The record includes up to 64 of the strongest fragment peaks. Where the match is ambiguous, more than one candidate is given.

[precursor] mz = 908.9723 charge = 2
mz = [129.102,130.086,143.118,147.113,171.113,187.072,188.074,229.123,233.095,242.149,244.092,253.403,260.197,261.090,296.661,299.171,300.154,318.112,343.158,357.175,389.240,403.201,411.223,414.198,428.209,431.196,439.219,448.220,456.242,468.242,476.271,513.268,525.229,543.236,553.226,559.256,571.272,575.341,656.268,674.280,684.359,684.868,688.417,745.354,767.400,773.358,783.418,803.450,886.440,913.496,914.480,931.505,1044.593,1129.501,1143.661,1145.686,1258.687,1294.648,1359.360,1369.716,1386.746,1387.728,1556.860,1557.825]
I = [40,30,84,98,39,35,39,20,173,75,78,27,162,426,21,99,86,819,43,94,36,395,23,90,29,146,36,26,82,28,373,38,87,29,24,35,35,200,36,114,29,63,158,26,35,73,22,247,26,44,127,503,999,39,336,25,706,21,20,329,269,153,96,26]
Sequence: MEGLQDVIQDIVSEIK, probability 0.99
Modified residues: none
Molecular formula: C78H133N19O28S
Monoisotopic mass: 1815.9288 Da
Mass error: +0.7 ppm
Matched intensity: 89%
Bonds covered: 14 of 15
Neutral mass: 1815.930 Da
Peak assignments: 129.102 [y1-H2O], 130.086 [y1-NH3], 143.118 [GL-CO internal], 147.113 [y1], 171.113 [GL internal], 187.072 [EG internal], 233.095 [a2], 242.149 [LQ internal], 244.092 [QD internal], 260.197 [y2], 261.090 [b2], 299.171 [GLQ internal], 300.154 [EGL internal], 318.112 [b3], 343.158 [QDV internal], 357.175 [LQD internal], 389.240 [y3], 403.201 [a4], 414.198 [GLQD internal], 431.196 [b4], 456.242 [LQDV internal], 476.271 [y4], 559.256 [b5], 575.341 [y5], 656.268 [b6-H2O], 674.280 [b6], 684.868 [y12-H2O 2+], 688.417 [y6], 803.450 [y7], 886.440 [b8], 913.496 [y8-H2O], 914.480 [y8-NH3], 931.505 [y8], 1044.593 [y9], 1143.661 [y10], 1258.687 [y11], 1369.716 [y12-NH3], 1386.746 [y12], 1556.860 [y14]

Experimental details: The origin of the sample is Nematostella vectensis. The protease used was trypsin. The instrument used was Q Exactive. Fragment peaks have been charge-reduced to 1+ wherever their charge could be determined.